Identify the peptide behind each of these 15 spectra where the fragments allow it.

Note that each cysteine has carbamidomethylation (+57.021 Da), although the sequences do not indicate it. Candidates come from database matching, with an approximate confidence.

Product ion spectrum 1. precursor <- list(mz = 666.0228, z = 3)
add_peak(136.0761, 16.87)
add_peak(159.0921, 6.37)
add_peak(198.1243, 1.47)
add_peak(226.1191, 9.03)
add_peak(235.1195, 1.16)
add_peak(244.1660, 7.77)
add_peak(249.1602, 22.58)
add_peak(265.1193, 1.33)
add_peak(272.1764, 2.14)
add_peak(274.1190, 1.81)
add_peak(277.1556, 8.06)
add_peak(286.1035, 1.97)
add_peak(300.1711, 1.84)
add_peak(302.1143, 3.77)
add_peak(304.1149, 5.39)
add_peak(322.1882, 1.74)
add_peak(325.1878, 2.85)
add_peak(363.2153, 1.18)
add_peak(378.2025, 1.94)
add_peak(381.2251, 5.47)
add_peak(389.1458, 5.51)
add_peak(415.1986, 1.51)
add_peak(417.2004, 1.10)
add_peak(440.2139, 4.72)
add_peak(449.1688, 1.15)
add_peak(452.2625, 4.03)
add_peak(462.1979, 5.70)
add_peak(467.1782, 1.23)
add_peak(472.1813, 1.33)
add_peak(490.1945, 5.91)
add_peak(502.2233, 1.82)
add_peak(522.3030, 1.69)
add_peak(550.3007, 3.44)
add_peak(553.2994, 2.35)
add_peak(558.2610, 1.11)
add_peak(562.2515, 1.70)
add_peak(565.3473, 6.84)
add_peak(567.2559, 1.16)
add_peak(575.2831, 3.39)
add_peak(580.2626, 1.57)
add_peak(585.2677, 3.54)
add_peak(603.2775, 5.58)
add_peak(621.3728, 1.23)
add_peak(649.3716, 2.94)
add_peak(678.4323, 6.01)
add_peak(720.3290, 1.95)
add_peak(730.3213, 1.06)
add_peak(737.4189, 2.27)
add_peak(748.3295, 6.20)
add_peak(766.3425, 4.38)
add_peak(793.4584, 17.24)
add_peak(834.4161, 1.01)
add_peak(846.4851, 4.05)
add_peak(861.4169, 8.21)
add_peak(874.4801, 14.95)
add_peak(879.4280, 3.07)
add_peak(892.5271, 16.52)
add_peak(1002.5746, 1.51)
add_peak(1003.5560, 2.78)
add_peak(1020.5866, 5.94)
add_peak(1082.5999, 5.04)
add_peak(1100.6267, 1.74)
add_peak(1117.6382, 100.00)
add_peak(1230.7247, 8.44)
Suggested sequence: LYTSDWLPQVDILAHPK - 99%
Backbone bonds with an ion: 13 of 16
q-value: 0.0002
From protein: UDP-glucuronosyltransferase (LOC113496210, A0A7E5VSP3)
Observed mass: 1995.047 Da
Annotated peaks:
immonium Y	136.0761
immonium W	159.0921
internal-PQ-CO	198.1243
internal-PQ	226.1191
internal-HP	235.1195
y2+	244.1660
a2+	249.1602
internal-YT	265.1193
internal-WL-CO	272.1764
internal-DW-CO	274.1190
b2+	277.1556
internal-TSD-H2O	286.1035
internal-WL	300.1711
internal-DW	302.1143
internal-TSD	304.1149
internal-LAH	322.1882
internal-PQV	325.1878
y3-H2O+	363.2153
b3+	378.2025
y3+	381.2251
internal-SDW	389.1458
internal-DWL	415.1986
internal-PQVD	440.2139
y4+	452.2625
internal-YTSD	467.1782
internal-TSDW	490.1945
internal-PQVDI	553.2994
b5-H2O+	562.2515
y5+	565.3473
b5+	580.2626
y6+	678.4323
b6-H2O+	748.3295
b6+	766.3425
y7+	793.4584
b7-H2O+	861.4169
b7+	879.4280
y8+	892.5271
y9-H2O+	1002.5746
y9-NH3+	1003.5560
y9+	1020.5866
y10+	1117.6382
y11+	1230.7247

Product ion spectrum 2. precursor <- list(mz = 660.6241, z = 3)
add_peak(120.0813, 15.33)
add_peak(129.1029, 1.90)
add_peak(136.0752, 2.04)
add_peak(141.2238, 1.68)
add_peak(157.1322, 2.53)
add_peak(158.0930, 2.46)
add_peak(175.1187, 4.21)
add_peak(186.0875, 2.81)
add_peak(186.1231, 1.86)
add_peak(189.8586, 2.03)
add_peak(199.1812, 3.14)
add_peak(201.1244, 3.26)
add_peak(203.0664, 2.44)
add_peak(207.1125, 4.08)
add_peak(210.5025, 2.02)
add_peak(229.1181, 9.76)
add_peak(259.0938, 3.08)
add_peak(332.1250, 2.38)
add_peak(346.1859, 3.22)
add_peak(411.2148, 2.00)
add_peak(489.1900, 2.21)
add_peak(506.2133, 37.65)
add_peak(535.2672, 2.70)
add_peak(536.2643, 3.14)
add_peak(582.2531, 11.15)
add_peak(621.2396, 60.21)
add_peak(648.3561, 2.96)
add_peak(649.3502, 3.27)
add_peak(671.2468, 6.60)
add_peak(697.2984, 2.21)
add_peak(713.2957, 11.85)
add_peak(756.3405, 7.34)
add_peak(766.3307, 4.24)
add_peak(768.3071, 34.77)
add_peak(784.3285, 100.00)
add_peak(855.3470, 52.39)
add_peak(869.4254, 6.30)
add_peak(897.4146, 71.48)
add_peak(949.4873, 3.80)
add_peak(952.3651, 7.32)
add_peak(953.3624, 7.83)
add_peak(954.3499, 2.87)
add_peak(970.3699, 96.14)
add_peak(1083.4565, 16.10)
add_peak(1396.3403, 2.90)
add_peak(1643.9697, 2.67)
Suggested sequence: LSHEDMALIDSFDCNGR - 99%
Backbone bonds with an ion: 12 of 16
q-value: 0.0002
From protein: Alcohol dehydrogenase [NADP(+)]-like isoform X1 (LOC113492328, A0A7E5VBD0)
Observed mass: 1978.850 Da
Annotated peaks:
immonium F	120.0813
y1-NH3+	158.0930
y1+	175.1187
b2+	201.1244
internal-DS	203.0664
internal-ID	229.1181
y3+	346.1859
y4-NH3+	489.1900
y4+	506.2133
b5+	582.2531
y5+	621.2396
b6+	713.2957
a7+	756.3405
b7-H2O+	766.3307
y6+	768.3071
b7+	784.3285
y7+	855.3470
a8+	869.4254
b8+	897.4146
y8-H2O+	952.3651
y8-H2O+ iso1	953.3624
y8+	970.3699
y9+	1083.4565

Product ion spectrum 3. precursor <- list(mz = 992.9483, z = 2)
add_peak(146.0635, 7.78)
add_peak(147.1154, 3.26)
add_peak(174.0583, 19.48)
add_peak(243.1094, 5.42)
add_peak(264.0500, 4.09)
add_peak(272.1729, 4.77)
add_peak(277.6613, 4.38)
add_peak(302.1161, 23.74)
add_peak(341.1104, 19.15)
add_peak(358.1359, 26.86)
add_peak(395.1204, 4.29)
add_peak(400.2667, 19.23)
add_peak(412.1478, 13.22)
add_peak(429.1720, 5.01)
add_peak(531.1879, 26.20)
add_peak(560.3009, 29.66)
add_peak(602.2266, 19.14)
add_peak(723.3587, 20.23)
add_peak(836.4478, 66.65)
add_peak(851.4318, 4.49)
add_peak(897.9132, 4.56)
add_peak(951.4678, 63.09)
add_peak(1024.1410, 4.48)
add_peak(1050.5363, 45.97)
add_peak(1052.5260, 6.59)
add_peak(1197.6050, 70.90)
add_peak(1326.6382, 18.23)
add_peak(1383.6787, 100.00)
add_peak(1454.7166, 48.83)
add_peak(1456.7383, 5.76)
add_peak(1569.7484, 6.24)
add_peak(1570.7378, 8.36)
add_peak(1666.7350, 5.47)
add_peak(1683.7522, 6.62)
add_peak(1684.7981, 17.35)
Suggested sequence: [Acetyl]-MQNDAGEFVDLYCPRK - 99%
Backbone bonds with an ion: 14 of 15
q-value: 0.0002
Observed mass: 1983.882 Da
Annotated peaks:
a1+	146.0635
y1+	147.1154
b1+	174.0583
internal-QN	243.1094
b2+	302.1161
internal-QND	358.1359
y3+	400.2667
internal-QNDA	429.1720
b4+	531.1879
y4+	560.3009
b5+	602.2266
y5+	723.3587
y6+	836.4478
y15-NH3++	897.9132
y7+	951.4678
y8+	1050.5363
y9+	1197.6050
y10+	1326.6382
y11+	1383.6787
y12+	1454.7166
y13+	1569.7484
y14-NH3+	1666.7350
y14+	1683.7522

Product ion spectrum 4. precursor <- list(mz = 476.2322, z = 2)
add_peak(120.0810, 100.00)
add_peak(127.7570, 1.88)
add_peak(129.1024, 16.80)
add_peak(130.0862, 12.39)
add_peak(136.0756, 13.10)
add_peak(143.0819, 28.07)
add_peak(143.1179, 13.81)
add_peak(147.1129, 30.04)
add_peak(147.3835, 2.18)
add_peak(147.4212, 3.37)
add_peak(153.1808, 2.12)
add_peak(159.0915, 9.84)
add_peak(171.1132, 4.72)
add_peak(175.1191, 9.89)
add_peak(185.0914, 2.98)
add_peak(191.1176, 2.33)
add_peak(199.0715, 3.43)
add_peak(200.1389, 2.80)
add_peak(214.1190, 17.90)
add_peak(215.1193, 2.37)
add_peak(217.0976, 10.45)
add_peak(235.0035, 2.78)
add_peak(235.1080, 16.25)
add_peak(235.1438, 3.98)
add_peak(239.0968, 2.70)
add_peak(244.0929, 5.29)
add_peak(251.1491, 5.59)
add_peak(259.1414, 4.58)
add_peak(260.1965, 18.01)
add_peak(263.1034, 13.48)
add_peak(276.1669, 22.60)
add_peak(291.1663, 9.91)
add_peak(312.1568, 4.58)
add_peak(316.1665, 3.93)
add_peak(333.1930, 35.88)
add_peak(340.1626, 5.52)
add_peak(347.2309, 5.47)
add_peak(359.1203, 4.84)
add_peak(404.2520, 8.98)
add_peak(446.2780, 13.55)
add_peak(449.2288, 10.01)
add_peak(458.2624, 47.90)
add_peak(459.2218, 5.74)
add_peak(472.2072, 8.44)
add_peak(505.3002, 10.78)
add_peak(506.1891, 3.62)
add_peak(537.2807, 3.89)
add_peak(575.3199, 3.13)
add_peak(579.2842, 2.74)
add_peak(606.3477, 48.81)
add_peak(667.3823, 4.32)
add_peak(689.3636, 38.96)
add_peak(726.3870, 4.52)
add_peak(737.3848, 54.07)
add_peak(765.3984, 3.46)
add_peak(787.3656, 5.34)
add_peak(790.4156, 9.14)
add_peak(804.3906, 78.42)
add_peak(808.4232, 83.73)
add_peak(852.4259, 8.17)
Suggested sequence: FDNEIWK - 99%
Backbone bonds with an ion: 6 of 6
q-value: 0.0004
From protein: tRNA (uracil(54)-C(5))-methyltransferase (LOC113501986, A0A7E5WEK1)
Observed mass: 950.450 Da
Annotated peaks:
immonium F	120.0810
y1-H2O+	129.1024
y1-NH3+	130.0862
y1+	147.1129
immonium W	159.0915
a2+	235.1080
b2+	263.1034
y2-NH3+	316.1665
y2+	333.1930
internal-DNE	359.1203
y3+	446.2780
internal-DNEI	472.2072
b4+	506.1891
y4+	575.3199
y5+	689.3636
y6-NH3+	787.3656
y6+	804.3906

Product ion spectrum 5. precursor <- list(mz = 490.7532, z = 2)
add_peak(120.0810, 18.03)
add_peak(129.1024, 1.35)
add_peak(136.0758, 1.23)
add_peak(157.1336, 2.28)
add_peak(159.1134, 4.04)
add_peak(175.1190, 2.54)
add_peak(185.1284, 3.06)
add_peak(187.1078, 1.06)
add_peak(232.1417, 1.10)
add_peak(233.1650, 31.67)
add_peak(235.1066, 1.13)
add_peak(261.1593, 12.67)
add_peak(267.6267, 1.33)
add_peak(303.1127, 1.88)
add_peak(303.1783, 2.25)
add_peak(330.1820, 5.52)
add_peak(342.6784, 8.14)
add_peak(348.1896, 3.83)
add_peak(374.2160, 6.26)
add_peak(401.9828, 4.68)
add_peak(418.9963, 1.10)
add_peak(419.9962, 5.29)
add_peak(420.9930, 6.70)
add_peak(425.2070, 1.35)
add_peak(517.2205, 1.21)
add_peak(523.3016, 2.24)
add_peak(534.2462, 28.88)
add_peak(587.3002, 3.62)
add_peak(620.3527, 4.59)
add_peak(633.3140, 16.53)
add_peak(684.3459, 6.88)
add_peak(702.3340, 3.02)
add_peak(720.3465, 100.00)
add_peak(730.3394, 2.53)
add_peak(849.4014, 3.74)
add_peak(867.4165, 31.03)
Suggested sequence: IFSVCAAGR - 99%
Backbone bonds with an ion: 8 of 8
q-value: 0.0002
From protein: Signal transducer and activator of transcription (LOC113509063, A0A7E5X4J0)
Observed mass: 979.492 Da
Annotated peaks:
immonium F	120.0810
internal-SV-CO	159.1134
y1+	175.1190
internal-SV	187.1078
y2+	232.1417
a2+	233.1650
internal-FS	235.1066
b2+	261.1593
y5++	267.6267
internal-CAA	303.1127
y3+	303.1783
b3-H2O+	330.1820
b3+	348.1896
y4+	374.2160
y8-H2O++	425.2070
y5-NH3+	517.2205
y5+	534.2462
y6+	633.3140
y7-H2O+	702.3340
y7+	720.3465
y8-H2O+	849.4014
y8+	867.4165

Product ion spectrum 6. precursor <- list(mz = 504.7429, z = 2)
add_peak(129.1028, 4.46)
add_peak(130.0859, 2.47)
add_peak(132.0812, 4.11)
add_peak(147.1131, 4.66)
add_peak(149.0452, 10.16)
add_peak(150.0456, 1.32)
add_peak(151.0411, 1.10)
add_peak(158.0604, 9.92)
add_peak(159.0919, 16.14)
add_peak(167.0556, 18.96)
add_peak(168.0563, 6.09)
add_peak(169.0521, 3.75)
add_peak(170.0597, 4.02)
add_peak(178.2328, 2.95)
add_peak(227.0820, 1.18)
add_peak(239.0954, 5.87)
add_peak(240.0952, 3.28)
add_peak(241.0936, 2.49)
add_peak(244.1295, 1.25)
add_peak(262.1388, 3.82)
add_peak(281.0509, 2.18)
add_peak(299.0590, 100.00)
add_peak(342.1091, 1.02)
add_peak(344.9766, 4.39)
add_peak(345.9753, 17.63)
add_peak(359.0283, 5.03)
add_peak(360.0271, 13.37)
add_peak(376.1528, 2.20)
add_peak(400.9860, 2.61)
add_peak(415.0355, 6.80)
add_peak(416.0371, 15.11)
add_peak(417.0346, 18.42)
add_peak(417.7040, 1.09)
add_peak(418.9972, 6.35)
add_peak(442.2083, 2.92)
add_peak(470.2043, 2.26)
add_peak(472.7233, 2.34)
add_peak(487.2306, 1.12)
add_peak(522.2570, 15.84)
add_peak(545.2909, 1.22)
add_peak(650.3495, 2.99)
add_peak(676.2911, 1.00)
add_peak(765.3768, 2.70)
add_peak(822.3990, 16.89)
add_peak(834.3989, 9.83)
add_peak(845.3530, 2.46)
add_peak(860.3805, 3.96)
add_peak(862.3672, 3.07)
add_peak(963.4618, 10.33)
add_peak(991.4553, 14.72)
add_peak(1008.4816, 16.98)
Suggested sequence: WGDKPYDK - 99%
Backbone bonds with an ion: 6 of 7
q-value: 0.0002
Observed mass: 1007.471 Da
Annotated peaks:
y1-H2O+	129.1028
y1-NH3+	130.0859
y1+	147.1131
immonium W	159.0919
y2-H2O+	244.1295
y2+	262.1388
b4-NH3+	470.2043
b4+	487.2306
y4+	522.2570
y5+	650.3495
y6+	765.3768
y7+	822.3990
b7-NH3+	845.3530
b7+	862.3672
precursor+	1008.4816

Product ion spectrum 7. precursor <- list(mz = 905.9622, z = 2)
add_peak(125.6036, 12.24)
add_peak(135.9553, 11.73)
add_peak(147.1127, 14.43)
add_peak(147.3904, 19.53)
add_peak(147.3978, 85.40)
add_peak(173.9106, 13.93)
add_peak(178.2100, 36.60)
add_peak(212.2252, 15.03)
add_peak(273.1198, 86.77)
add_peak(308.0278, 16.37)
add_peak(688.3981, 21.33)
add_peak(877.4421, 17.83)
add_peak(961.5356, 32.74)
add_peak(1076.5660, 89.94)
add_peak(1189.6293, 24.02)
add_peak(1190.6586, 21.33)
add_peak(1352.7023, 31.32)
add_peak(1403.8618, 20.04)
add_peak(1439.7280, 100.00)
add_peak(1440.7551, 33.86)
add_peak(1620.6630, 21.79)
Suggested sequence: SGQVSYLDTATGKQEVK - 99%
Backbone bonds with an ion: 8 of 16
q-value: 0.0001
From protein: Protein 4.1 homolog isoform X1 (LOC113494423, A0A7E5VJS5)
Observed mass: 1809.910 Da
Annotated peaks:
y1+	147.1127
b3+	273.1198
y6+	688.3981
y9+	961.5356
y10+	1076.5660
y11+	1189.6293
y12+	1352.7023
y13+	1439.7280

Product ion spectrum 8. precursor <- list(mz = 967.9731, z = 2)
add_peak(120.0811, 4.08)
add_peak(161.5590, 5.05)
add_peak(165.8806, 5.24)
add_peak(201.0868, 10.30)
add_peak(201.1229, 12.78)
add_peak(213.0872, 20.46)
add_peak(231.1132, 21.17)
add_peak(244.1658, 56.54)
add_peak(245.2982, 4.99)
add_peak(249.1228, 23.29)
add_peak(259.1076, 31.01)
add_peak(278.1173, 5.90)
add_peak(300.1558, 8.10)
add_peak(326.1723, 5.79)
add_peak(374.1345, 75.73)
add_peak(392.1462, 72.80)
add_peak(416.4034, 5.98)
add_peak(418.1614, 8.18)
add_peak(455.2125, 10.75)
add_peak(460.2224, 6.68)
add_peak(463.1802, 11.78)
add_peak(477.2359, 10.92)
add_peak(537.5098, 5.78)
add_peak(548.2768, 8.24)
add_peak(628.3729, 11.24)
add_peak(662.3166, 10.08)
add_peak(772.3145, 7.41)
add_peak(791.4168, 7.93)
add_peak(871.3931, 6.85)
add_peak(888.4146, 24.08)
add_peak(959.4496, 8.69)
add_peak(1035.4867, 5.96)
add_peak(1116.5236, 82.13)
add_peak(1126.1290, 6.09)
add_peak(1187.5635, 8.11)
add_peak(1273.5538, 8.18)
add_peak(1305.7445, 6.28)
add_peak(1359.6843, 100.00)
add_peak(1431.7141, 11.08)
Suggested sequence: EFDIAPDIENYGVIDPK - 90%
Backbone bonds with an ion: 4 of 16
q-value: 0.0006
From protein: Kinesin-like protein KIF18A isoform X1 (LOC113495263, A0A7E5VN02)
Observed mass: 1933.932 Da
Annotated peaks:
immonium F	120.0811
internal-PD	213.0872
y2+	244.1658
a2+	249.1228
b2-H2O+	259.1076
internal-DIA	300.1558
internal-PDI	326.1723
b3-H2O+	374.1345
b3+	392.1462
internal-PDIE	455.2125
y6+	628.3729
y12+	1359.6843

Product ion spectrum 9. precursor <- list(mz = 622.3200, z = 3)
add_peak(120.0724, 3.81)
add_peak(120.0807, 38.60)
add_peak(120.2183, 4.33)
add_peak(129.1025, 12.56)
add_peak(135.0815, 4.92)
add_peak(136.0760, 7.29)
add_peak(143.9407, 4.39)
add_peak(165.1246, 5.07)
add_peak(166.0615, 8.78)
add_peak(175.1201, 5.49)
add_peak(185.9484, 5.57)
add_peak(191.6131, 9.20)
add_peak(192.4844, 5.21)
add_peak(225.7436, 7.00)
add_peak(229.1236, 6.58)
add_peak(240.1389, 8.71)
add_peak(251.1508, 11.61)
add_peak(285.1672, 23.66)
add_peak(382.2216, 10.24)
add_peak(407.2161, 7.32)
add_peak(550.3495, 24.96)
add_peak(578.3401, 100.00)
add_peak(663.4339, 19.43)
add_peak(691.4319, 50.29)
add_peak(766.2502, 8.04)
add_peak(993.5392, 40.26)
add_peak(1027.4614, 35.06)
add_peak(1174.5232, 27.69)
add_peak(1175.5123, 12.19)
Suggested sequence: RGAPPVLFSEDEEYKK - 90%
Backbone bonds with an ion: 6 of 15
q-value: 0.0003
From protein: acetyl-CoA C-acetyltransferase (LOC113498020, A0A7E5VZE2)
Observed mass: 1863.938 Da
Annotated peaks:
immonium F	120.0807
y1-H2O+	129.1025
immonium Y	136.0760
b4++	191.6131
b5++	240.1389
b3+	285.1672
b4+	382.2216
a6+	550.3495
b6+	578.3401
a7+	663.4339
b7+	691.4319
y8+	1027.4614
y9+	1174.5232

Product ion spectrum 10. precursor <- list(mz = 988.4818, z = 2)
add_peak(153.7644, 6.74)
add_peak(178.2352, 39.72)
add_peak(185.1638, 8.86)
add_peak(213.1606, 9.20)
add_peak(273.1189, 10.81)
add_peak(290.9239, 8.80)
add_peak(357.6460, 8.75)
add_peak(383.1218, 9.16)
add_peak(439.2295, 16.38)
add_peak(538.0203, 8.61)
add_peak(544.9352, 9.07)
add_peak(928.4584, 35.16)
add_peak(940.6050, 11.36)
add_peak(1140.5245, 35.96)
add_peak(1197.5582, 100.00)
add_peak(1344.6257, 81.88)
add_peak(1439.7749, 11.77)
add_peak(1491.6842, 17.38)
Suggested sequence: LVGNTFFGPDFNLDTYR - 90%
Backbone bonds with an ion: 7 of 16
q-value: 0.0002
Observed mass: 1974.949 Da
Annotated peaks:
a2+	185.1638
b2+	213.1606
internal-GNT	273.1189
y3+	439.2295
y7+	928.4584
y9+	1140.5245
y10+	1197.5582
y11+	1344.6257
y12+	1491.6842

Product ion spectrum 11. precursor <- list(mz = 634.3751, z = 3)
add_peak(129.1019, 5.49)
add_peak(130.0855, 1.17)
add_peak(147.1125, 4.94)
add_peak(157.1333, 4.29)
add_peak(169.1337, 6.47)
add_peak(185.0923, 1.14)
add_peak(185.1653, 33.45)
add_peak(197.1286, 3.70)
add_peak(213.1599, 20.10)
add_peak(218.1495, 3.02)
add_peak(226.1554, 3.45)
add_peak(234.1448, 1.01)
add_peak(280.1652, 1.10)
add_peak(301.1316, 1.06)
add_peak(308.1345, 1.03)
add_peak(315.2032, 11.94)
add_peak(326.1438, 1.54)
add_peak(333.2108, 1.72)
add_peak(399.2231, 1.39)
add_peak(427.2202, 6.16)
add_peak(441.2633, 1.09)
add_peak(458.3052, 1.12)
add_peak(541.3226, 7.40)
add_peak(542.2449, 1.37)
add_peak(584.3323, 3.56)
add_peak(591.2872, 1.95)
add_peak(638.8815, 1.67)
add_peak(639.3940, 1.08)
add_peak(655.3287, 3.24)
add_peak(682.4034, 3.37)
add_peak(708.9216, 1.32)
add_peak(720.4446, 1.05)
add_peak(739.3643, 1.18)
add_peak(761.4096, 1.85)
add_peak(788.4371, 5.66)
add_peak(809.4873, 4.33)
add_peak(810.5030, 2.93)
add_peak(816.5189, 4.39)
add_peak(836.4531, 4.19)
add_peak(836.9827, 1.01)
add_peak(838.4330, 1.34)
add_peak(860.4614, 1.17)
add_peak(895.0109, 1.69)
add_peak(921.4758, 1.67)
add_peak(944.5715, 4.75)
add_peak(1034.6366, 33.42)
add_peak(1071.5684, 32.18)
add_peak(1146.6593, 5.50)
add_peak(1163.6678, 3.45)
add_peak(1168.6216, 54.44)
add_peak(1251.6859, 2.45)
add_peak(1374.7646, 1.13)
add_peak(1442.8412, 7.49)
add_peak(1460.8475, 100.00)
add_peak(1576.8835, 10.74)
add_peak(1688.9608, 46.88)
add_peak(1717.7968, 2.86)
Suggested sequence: LVLDPSLEPKPKPATPAK - 99%
Backbone bonds with an ion: 12 of 17
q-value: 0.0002
Observed mass: 1900.103 Da
Annotated peaks:
y1-H2O+	129.1019
y1-NH3+	130.0855
y1+	147.1125
internal-PS	185.0923
a2+	185.1653
b2+	213.1599
y2+	218.1495
internal-PK	226.1554
y3+	315.2032
y4-NH3+	399.2231
internal-PSLE	427.2202
b4+	441.2633
y6+	584.3323
y12++	638.8815
y13++	682.4034
y15++	788.4371
y8+	809.4873
y16-NH3++	836.4531
y10+	1034.6366
y11-NH3+	1146.6593
y11+	1163.6678
y14-H2O+	1442.8412
y14+	1460.8475
y16+	1688.9608

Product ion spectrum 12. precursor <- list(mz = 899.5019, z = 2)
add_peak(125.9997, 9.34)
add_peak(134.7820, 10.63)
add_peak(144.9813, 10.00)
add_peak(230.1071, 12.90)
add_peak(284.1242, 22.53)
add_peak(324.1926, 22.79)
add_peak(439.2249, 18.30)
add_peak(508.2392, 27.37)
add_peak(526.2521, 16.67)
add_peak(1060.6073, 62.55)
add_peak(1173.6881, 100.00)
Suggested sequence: [Gln->pyro-Glu]-QIVDSVIDNAISIATKK - 90%
Backbone bonds with an ion: 5 of 16
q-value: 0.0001
Observed mass: 1796.989 Da
Annotated peaks:
b3+	324.1926
b4+	439.2249
b5-H2O+	508.2392
b5+	526.2521
y10+	1060.6073
y11+	1173.6881

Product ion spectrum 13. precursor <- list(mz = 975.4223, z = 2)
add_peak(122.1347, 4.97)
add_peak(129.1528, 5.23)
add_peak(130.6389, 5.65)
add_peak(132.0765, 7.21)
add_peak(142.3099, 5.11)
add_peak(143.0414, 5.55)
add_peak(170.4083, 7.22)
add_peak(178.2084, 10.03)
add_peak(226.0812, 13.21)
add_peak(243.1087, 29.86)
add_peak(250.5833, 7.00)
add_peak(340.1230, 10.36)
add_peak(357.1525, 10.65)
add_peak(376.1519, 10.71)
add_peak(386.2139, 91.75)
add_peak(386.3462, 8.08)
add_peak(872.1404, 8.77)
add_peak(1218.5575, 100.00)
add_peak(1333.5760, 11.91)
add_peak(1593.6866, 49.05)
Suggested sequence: NQNPYDPNQSQYDPNR - 90%
Backbone bonds with an ion: 5 of 15
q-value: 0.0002
From protein: CD109 antigen (LOC113505287, A0A7E5WTV5)
Observed mass: 1948.830 Da
Annotated peaks:
b2-NH3+	226.0812
b2+	243.1087
b3-NH3+	340.1230
b3+	357.1525
internal-PYD	376.1519
y3+	386.2139
y10+	1218.5575
y11+	1333.5760
y13+	1593.6866

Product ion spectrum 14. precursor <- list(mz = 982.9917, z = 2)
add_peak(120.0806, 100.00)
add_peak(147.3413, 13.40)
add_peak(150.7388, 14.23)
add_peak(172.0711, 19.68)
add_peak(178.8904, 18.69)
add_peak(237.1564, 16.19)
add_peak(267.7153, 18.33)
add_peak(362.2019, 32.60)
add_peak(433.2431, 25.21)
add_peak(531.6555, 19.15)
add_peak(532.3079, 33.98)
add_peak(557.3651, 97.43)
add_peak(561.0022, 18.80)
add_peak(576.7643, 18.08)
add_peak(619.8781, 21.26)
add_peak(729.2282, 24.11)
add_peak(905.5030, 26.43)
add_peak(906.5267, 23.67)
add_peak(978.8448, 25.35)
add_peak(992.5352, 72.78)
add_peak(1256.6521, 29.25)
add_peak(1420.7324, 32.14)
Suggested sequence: FNGNLYTYSPYLVASQK - 90%
Backbone bonds with an ion: 6 of 16
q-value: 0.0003
From protein: Dolichyl-diphosphooligosaccharide--protein glycosyltransferase subunit 1 (LOC113496782, A0A7E5VU81)
Observed mass: 1963.969 Da
Annotated peaks:
immonium F	120.0806
internal-NG	172.0711
y3+	362.2019
y4+	433.2431
y5+	532.3079
y8+	905.5030
y9+	992.5352
y11+	1256.6521

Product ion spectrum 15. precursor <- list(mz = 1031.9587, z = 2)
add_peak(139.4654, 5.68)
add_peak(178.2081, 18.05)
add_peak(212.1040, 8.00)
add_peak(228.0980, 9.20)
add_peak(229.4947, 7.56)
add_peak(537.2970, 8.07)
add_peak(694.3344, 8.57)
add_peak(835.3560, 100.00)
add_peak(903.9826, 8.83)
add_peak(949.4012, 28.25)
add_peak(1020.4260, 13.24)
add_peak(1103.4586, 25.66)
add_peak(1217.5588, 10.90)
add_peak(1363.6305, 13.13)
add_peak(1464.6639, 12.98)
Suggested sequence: AASSAFTFLM[Oxidation]ANPDDETMK - 60%
Observed mass: 2061.903 Da
Annotated peaks:
b3-H2O+	212.1040
y7+	835.3560
y8+	949.4012
y9+	1020.4260
y13-CH4SO+	1464.6639

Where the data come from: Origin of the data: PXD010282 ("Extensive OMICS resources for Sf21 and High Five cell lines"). Organisms in this study: Spodoptera frugiperda and Trichoplusia ni. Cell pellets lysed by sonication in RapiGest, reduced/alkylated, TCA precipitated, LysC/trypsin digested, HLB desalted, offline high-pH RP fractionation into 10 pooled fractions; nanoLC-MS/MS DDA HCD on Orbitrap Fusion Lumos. The proteins were cleaved with trypsin. Fragment m/z values are singly charged equivalents where a charge could be assigned, and as recorded otherwise.